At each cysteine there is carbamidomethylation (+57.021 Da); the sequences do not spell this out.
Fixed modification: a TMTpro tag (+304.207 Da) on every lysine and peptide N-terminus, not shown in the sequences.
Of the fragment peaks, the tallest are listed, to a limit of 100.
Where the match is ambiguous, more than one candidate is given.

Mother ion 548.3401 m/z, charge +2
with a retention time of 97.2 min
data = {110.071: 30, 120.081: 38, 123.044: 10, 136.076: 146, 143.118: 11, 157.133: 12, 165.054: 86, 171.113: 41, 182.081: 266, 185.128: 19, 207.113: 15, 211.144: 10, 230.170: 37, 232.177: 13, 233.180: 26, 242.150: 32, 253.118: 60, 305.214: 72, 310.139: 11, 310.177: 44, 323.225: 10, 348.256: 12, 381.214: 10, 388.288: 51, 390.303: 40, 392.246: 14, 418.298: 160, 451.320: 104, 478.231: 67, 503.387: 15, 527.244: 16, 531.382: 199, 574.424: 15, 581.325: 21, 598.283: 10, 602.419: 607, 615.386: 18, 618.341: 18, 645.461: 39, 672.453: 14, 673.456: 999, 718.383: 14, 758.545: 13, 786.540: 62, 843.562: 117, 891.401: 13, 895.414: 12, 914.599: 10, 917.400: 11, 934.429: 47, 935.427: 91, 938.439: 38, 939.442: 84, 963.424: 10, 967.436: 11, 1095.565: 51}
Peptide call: LIAALGAY - 50% / ILAAIGAY - 50%
Measured neutral mass: 1094.666 Da
Peaks accounted for under the best match:
m/z 182.081: y1+
m/z 253.118: y2+
m/z 310.139: y3+
m/z 418.298: b1+
m/z 531.382: b2+
m/z 602.419: b3+
m/z 673.456: b4+
m/z 786.540: b5+
m/z 843.562: b6+
m/z 914.599: b7+
m/z 390.303: a1+
m/z 503.387: a2+
m/z 574.424: a3+
m/z 645.461: a4+
m/z 758.545: a5+
m/z 143.118: int LG-CO
m/z 157.133: int IA-CO
m/z 171.113: int LG
m/z 185.128: int IA
m/z 242.150: int ALG
m/z 136.076: imm. Y
m/z 305.214: cleaved tag

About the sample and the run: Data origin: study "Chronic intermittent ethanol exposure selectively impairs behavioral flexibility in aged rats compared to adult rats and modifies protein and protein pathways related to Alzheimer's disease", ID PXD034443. Taxonomy: Rattus norvegicus. Protease used: trypsin. Instrument for these spectra: Q Exactive HF.